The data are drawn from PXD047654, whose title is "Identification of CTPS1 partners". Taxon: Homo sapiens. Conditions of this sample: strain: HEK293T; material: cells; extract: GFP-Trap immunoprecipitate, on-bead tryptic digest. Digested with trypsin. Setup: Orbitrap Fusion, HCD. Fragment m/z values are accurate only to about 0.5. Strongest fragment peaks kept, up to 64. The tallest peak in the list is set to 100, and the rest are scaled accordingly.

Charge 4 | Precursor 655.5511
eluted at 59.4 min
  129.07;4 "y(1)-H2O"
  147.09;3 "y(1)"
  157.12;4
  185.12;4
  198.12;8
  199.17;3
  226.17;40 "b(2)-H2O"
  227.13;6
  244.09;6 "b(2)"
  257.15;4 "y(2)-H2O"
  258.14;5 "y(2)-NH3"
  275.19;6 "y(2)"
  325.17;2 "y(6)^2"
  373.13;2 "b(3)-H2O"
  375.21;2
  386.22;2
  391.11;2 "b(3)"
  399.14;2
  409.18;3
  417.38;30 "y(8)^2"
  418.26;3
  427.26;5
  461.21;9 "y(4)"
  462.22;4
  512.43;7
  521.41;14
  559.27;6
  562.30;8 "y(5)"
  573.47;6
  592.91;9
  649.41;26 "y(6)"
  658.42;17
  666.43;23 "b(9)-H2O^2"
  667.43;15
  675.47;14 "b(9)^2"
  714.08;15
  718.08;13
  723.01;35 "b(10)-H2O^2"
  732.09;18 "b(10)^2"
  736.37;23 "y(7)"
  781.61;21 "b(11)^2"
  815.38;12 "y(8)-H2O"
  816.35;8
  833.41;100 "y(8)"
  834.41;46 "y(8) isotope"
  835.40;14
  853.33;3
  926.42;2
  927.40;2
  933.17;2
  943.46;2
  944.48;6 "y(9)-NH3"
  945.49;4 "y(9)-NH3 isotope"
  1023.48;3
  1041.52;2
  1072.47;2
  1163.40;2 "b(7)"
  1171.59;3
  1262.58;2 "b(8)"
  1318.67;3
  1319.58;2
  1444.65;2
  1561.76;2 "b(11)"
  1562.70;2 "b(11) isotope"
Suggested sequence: ENFC[Glutathione]NIHVSLVPQPSSTGEQK (confidence 0.85); alternatively something else (confidence 0.15)
Modifications: glutathionylation on C4
Elemental formula: C109H171N31O40S2
Calculated monoisotopic mass: 2618.1741 Da
Precursor mass error: +0.5 ppm
Backbone bonds with an ion: 14 of 20
Protein: CTP synthase 1 (CTPS1, P17812)
Protein's organism: Homo sapiens
Observed mass: 2618.175 Da
Order taken from the database: E1-N2, C4-H7, P12-Q13, G18-E19